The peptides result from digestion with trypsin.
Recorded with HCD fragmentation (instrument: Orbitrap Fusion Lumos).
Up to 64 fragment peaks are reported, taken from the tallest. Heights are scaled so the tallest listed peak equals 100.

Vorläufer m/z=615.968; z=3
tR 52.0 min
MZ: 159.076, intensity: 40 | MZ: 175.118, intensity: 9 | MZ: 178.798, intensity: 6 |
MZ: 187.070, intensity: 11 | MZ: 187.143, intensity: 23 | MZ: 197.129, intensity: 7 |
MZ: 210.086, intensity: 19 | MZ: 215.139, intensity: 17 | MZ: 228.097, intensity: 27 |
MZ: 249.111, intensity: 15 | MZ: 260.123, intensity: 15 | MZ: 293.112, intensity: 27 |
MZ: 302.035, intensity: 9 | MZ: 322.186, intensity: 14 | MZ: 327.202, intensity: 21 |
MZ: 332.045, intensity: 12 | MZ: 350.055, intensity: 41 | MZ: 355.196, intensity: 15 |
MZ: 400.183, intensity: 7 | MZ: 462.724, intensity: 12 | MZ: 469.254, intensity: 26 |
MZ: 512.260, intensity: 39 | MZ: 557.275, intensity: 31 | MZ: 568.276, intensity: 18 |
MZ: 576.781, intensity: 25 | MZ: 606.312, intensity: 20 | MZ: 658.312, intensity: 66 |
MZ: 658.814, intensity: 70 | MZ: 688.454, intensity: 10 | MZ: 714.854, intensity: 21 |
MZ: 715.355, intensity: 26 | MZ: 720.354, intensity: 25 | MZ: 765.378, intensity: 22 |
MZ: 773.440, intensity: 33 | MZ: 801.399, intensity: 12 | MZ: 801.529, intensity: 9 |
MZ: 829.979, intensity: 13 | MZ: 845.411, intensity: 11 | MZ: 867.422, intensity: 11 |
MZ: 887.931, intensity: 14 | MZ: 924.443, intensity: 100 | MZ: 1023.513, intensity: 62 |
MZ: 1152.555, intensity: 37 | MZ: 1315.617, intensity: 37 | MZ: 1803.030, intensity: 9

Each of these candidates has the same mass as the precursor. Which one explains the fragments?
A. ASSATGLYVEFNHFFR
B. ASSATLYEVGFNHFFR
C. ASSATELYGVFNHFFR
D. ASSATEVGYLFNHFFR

Answer: B

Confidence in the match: 99%
Ions assigned:
924.44 y7
658.81 y10^2 isotope
658.31 y10^2
1023.51 y8
159.08 b2
512.26 y8^2
1315.62 y10
1152.56 y9
293.11 internal YE
228.10 b3-18
469.25 y3
715.36 y11^2 isotope
576.78 y9^2
720.35 y5
187.14 internal TL-28
765.38 y12^2
714.85 y11^2
606.31 y4
215.14 internal TL
260.12 internal SAT
887.93 y15^2
322.19 y2
462.72 y7^2
867.42 y6
175.12 y1
400.18 b5-18
197.13 internal TL-18